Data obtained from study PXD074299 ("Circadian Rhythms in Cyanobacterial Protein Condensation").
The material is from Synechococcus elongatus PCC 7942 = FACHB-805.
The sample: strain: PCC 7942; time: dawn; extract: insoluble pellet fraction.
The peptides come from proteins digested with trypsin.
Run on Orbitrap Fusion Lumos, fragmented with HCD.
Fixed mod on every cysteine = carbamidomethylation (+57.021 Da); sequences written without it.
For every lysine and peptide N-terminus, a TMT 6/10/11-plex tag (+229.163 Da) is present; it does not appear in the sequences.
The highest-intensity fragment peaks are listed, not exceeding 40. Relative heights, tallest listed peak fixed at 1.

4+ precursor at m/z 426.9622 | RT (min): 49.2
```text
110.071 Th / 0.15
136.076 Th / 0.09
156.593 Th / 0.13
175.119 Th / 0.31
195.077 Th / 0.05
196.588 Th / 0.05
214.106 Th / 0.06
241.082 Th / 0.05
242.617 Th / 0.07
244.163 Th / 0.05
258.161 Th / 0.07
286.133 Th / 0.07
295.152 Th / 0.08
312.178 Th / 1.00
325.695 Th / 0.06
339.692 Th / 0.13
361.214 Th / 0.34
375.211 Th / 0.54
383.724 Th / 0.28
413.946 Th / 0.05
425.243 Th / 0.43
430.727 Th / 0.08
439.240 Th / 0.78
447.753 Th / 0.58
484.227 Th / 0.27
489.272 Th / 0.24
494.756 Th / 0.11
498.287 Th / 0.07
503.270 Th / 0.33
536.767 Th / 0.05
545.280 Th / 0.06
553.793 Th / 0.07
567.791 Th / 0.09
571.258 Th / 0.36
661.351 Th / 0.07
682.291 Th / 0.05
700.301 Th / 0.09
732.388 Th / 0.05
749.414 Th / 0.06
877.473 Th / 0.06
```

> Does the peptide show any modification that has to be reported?
No modifications to list.

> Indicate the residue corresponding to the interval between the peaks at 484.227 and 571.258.
Gap: 87.031 | Match: serine (S) | Residue mass: 87.032

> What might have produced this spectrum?
1. REYAQQESGDHR, probability 99%

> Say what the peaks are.
175.12 → y1
312.18 → y2
156.59 → y2++
214.11 → y3++
484.23 → y4
242.62 → y4++
571.26 → y5
286.13 → y5++
700.30 → y6
258.16 → b2++
339.69 → b3++
749.41 → b4
375.21 → b4++
877.47 → b5
439.24 → b5++
503.27 → b6++
567.79 → b7++
295.15 → y2-NH3
682.29 → y6-H2O
498.29 → b2-NH3
661.35 → b3-NH3
732.39 → b4-NH3
430.73 → b5-NH3++
494.76 → b6-NH3++
110.07 → H immonium
136.08 → Y immonium

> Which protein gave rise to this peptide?
Sodium-dependent bicarbonate transporter (Synpcc7942_1475, Q31N64), residues 197 to 208; number of other genes with the same peptide: 1.

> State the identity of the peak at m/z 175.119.
m/z: 175.119 | Ion: y1 | Description: the last residue (R), charge 1+

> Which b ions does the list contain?
b2, b3, b4, b5, b6 and b7.